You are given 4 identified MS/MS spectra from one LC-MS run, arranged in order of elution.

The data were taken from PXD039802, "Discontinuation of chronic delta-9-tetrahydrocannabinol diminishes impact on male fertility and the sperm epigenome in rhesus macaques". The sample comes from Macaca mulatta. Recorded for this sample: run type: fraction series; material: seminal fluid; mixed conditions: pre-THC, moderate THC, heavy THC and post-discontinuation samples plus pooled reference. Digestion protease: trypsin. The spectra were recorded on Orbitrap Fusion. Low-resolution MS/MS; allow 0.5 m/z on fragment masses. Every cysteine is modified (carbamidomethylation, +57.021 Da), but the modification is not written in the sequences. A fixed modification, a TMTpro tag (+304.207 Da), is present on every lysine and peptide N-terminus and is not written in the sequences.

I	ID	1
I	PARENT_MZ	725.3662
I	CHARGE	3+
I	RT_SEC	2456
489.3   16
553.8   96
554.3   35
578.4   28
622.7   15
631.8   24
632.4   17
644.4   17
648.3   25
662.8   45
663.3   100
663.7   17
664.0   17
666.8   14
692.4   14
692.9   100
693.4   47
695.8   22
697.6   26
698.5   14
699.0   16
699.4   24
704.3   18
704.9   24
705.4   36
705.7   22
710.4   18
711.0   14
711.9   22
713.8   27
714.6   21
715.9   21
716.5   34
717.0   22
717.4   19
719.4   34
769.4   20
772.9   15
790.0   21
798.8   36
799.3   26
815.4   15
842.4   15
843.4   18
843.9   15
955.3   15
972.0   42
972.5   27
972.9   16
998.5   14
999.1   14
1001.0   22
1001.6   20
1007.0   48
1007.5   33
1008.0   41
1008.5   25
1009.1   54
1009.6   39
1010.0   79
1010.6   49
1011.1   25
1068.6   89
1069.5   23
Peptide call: SADREQDLLSHEQEGR (probable, 90%)
Bond coverage: 7 of 15
Peak identities:
- 489.3: y4
- 842.4: y7
- 955.3: y8
- 1068.6: y9
- 798.8: y13^2+
- 578.4: b3
- 553.8: b7^2+
- 666.8: b9^2+
- 710.4: b10^2+
- 843.4: b12^2+
- 972.0: b14^2+
- 719.4: precursor-H2O^3+
- 1069.5: y9 13C

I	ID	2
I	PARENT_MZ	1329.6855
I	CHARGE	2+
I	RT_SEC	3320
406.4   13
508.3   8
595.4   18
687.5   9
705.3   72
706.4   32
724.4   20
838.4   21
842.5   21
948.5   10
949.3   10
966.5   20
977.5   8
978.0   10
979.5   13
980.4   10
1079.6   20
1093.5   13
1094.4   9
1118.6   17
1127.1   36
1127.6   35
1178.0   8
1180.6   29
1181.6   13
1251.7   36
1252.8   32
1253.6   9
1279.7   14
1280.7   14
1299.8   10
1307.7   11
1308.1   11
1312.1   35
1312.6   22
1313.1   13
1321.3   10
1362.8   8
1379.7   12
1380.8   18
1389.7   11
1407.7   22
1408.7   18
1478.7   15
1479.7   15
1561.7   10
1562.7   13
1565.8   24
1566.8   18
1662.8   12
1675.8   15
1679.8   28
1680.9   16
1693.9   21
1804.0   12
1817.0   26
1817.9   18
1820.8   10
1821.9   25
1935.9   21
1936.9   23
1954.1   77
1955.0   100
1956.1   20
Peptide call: TPSDHHNWQATLQNESGK (secure, 99%)
Bond coverage: 14 of 17
Peak identities:
- 508.3: y2
- 595.4: y3
- 724.4: y4
- 838.4: y5
- 966.5: y6
- 1079.6: y7
- 1180.6: y8
- 1251.7: y9
- 1379.7: y10
- 1565.8: y11
- 1679.8: y12
- 1817.0: y13
- 1954.1: y14
- 977.5: y14^2+
- 1127.1: y17^2+
- 406.4: b1
- 705.3: b4
- 842.5: b5
- 979.5: b6
- 1093.5: b7
- 1279.7: b8
- 1407.7: b9
- 1478.7: b10
- 1820.8: b13
- 948.5: y6-H2O
- 1362.8: y10-NH3
- 1662.8: y12-NH3
- 1935.9: y14-H2O
- 687.5: b4-H2O
- 1389.7: b9-H2O
- 1561.7: b11-H2O
- 1562.7: b11-NH3
- 1675.8: b12-NH3
- 1804.0: b13-NH3
- 706.4: b4 13C
- 980.4: b6 13C
- 1094.4: b7 13C
- 1181.6: y8 13C
- 1252.8: y9 13C
- 1408.7: b9 13C
- 1479.7: b10 13C
- 1566.8: y11 13C
- 1680.9: y12 13C
- 1817.9: y13 13C
- 1955.0: y14 13C

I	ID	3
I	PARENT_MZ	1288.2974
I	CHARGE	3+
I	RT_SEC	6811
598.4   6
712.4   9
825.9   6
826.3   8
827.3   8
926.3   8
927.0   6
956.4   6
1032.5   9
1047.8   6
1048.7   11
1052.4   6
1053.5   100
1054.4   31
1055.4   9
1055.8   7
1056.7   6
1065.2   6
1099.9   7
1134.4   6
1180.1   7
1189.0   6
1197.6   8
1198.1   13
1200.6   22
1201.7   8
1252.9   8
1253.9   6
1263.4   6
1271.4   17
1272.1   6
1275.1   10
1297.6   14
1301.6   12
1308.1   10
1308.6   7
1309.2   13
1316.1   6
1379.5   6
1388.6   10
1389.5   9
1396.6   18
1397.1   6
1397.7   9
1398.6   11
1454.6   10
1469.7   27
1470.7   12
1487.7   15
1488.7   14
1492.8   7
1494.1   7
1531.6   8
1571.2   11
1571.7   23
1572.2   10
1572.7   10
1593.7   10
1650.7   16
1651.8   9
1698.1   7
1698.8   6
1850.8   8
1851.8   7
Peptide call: DFM[Oxidation]IQGGDITAGDGTGGVSIYGETFPDENFK (secure, 99%)
Bond coverage: 15 of 30
Peak identities:
- 598.4: y2
- 712.4: y3
- 956.4: y5
- 1053.5: y6
- 1200.6: y7
- 1301.6: y8
- 1487.7: y10
- 1650.7: y11
- 825.9: y11^2+
- 1850.8: y13
- 1032.5: y16^2+
- 1197.6: y20^2+
- 827.3: b4
- 1297.6: b9
- 1398.6: b10
- 1469.7: b11
- 1698.8: b14
- 1388.6: y24-H2O^2+
- 1052.4: b7-NH3
- 1396.6: b25-H2O^2+
- 1275.1: y22-NH3^2+ or y22-H2O^2+
- 1454.6: y26^2+ or b26^2+
- 1054.4: y6 13C
- 1201.7: y7 13C
- 1488.7: y10 13C
- 1651.8: y11 13C
- 1851.8: y13 13C

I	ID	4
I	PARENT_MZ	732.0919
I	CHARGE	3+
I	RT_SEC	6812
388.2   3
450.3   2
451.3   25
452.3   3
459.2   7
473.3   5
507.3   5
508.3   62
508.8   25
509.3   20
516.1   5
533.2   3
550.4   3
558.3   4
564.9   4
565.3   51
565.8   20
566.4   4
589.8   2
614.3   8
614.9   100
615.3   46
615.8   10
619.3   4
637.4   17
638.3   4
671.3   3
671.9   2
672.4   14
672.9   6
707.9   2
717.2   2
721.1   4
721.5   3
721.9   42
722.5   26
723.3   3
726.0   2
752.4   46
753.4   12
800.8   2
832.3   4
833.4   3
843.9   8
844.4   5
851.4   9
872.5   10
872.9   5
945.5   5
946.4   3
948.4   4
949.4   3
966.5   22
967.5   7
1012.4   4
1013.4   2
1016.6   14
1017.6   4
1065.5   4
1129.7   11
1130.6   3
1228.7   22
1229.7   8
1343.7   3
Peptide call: GLIDELALVDVDEGK (secure, 99%)
Bond coverage: 10 of 14
Source protein: L-lactate dehydrogenase (LDHAL6B, A0A5F7ZWT5)
Species: Macaca mulatta
Peak identities:
- 451.3: y1
- 508.3: y2
- 637.4: y3
- 752.4: y4
- 851.4: y5
- 966.5: y6
- 1065.5: y7
- 533.2: y7^2+
- 589.8: y8^2+
- 832.3: b5
- 945.5: b6
- 1016.6: b7
- 508.8: b7^2+
- 1129.7: b8
- 565.3: b8^2+
- 1228.7: b9
- 614.9: b9^2+
- 1343.7: b10
- 672.4: b10^2+
- 721.9: b11^2+
- 843.9: b13^2+
- 872.5: b14^2+
- 619.3: y3-H2O
- 948.4: y6-H2O
- 452.3: y1 13C
- 638.3: y3 13C
- 753.4: y4 13C
- 946.4: b6 13C
- 949.4: y6-H2O 13C
- 967.5: y6 13C
- 1017.6: b7 13C
- 1130.6: b8 13C
- 1229.7: b9 13C